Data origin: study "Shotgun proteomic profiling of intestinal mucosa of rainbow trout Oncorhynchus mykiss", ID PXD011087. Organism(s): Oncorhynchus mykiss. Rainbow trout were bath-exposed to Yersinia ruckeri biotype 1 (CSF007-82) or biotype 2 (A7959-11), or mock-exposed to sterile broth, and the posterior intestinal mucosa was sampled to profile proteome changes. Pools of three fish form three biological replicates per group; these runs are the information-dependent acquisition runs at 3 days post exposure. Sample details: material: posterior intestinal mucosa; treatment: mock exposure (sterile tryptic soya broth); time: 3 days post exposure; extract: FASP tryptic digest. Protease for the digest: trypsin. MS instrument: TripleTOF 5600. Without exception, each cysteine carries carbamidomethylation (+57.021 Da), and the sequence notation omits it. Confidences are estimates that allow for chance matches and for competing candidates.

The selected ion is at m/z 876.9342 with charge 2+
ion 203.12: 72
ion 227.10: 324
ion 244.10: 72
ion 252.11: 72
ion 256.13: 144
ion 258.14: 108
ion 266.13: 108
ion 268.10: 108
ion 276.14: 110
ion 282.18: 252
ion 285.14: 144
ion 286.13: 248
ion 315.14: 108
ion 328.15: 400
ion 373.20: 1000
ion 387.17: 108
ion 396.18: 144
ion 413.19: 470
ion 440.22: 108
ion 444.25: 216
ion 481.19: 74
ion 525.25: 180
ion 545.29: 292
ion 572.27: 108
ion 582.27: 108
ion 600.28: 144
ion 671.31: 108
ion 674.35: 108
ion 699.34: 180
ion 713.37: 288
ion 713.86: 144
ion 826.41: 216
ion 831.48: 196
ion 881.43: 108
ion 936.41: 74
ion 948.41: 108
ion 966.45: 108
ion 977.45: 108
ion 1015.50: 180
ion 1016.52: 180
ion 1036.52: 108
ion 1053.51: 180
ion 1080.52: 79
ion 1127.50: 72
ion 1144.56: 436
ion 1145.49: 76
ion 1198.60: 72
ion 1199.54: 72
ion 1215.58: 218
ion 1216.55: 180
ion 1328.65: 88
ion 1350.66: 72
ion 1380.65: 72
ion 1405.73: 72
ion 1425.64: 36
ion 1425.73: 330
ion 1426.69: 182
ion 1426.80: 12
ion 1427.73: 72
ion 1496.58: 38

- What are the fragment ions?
  y3 +PEK at 373.20, y4 +A at 444.25, y5 +T at 545.29, y9 at 1015.50, y10 +E at 1144.56, y11 +A at 1215.58, y12 +L at 1328.65, y13 +P at 1425.73, y13++ at 713.37, y15++ +PE at 826.41, b3 +TPE at 328.15, b9 at 966.45, b13 at 1380.65, y2-H2O at 258.14, y10-NH3 at 1127.50, internal-PE at 227.10, internal-PLA at 282.18

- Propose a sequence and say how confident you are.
  TPEPLAENNIETAPEK (99%)

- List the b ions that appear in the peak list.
  b3, b9 and b13.

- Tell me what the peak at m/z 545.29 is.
  m/z 545.29 is assigned as y5, that is, the last 5 residues (TAPEK), charge 1+.

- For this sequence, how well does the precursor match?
  -2.2 ppm, based on a calculated m/z of 876.9362.